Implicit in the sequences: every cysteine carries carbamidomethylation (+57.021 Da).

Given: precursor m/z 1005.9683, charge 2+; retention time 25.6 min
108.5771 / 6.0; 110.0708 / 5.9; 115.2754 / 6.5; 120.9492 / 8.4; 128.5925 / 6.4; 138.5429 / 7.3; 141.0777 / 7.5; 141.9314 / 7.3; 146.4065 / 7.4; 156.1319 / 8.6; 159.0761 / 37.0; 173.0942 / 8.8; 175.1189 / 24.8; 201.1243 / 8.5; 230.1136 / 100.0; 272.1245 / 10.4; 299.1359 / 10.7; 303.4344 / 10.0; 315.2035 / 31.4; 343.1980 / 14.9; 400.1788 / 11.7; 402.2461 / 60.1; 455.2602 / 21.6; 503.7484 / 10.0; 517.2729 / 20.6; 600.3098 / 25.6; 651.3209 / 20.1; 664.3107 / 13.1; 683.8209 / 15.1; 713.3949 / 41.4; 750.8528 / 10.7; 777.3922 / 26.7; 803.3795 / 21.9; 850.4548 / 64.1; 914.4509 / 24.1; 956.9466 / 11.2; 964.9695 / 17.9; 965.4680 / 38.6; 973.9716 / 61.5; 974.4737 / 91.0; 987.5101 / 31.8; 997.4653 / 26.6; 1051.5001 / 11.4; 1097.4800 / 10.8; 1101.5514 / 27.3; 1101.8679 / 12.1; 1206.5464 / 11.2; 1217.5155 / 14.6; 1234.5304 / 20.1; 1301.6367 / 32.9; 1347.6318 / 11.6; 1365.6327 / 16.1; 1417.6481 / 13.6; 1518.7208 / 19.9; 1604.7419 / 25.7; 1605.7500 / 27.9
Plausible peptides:
1) TGAISTDAENHHLM[Oxidation]DNLR - 0.99
PTMs: oxidation on M14; Calculated monoisotopic mass: 2009.9225 Da; Precursor mass error: -0.2 ppm; Intensity explained: 67%; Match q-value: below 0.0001; Order not fixed by the main ion series: T1-G2, S5-D7, A8-H11, N16-L17
Annotation:
ion	m/z
y(1) +R	175.1189
y(3) +NL	402.2461
y(4) +D	517.2729
y(5) +M[Oxidation]	664.3107
y(6) +L	777.3922
y(7) +H	914.4509
y(11)	1365.6327
b(2) +TG	159.0761
b(3) +A	230.1136
b(4) +I	343.1980
b(11)	1097.4800
b(13) +HL	1347.6318
y(5)-64	600.3098
y(6)-64	713.3949
y(7)-64	850.4548
y(8)-64	987.5101
y(9)-64	1101.5514
y(11)-64	1301.6367
y(14)-64	1604.7419
b(12)-17	1217.5155
a(4)	315.2035
p-64^2	973.9716
immonium H	110.0708
p-64^2+i	974.4737
y(14)-64+i	1605.7500

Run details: The sample was obtained from Prevotella intermedia ATCC 25611 = DSM 20706. The proteins were cleaved with trypsin. Instrument: Orbitrap Fusion Lumos.